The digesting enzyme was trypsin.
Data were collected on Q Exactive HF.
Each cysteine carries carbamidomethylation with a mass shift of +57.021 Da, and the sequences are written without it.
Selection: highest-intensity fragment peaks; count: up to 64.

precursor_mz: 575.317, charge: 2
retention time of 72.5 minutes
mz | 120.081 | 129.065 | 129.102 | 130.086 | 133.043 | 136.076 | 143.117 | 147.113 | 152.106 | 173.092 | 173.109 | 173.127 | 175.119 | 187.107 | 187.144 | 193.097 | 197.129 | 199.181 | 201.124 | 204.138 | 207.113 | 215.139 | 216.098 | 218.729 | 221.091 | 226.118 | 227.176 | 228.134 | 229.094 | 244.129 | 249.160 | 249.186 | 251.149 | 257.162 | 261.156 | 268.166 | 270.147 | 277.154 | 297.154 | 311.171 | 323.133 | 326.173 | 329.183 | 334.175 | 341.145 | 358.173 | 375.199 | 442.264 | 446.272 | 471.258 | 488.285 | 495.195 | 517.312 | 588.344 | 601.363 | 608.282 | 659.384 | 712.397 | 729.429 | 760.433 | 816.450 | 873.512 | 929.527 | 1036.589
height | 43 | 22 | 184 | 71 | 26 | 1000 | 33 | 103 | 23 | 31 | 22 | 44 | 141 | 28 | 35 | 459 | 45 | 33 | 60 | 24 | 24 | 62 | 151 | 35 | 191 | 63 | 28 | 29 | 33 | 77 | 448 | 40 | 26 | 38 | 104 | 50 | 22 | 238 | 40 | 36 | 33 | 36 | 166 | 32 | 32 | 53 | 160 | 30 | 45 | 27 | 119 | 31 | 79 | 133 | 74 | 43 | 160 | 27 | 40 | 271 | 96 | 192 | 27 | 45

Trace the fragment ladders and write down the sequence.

From precursor m/z 575.317 and charge 2+, the neutral mass comes to 1148.619 Da.

We read the y series from the C-terminus, starting from water plus a proton (19.018):
y1 147.113: +128.095 = K
y2 261.156: +114.043 = N
y3 375.199: +114.043 = N
y4 488.285: +113.086 = L/I
y5 601.363: +113.078 = L/I
y6 729.429: +128.066 = Q
y7 816.450: +87.021 = S
y8 929.527: +113.077 = L/I
Difference between MH+ and the last y ion: 220.10 = possibly G + Y (order not shown)

The b series is read from the N-terminus and starts from a proton (1.007):
b2 221.091: +220.084 = possibly G + Y (order not shown)
b3 334.175: +113.084 = L/I

Combined: {220.084}LSQLLNNK. These steps give only the mass of each gap. Any L could be I.

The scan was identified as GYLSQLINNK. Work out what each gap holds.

The gap of 220.084 is GY, calculated 220.085.
Peptide mass: 1148.619 Da (calculated).

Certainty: near certain
Peaks accounted for: 147.113 = y1; 261.156 = y2; 375.199 = y3; 488.285 = y4; 601.363 = y5; 729.429 = y6; 816.450 = y7; 929.527 = y8; 221.091 = b2; 334.175 = b3; 129.102 = y1-H2O; 130.086 = y1-NH3; 244.129 = y2-NH3; 358.173 = y3-NH3; 471.258 = y4-NH3; 712.397 = y6-NH3; 193.097 = a2; 173.127 = internal LS-CO; 199.181 = internal LI-CO; 201.124 = internal LS; 216.098 = internal SQ; 227.176 = internal LI; 228.134 = internal IN; 229.094 = internal NN; 311.171 = internal LSQ-H2O; 329.183 = internal LSQ; 442.264 = internal LSQL; 136.076 = imm(Y)
Likely also present: LYLTAAATAVR, 2+, precursor 575.33. Ions: 175.119 = y1; 277.154 = b2; 446.272 = y4; 517.312 = y5; 588.344 = y6; 659.384 = y7; 760.433 = y8; 873.512 = y9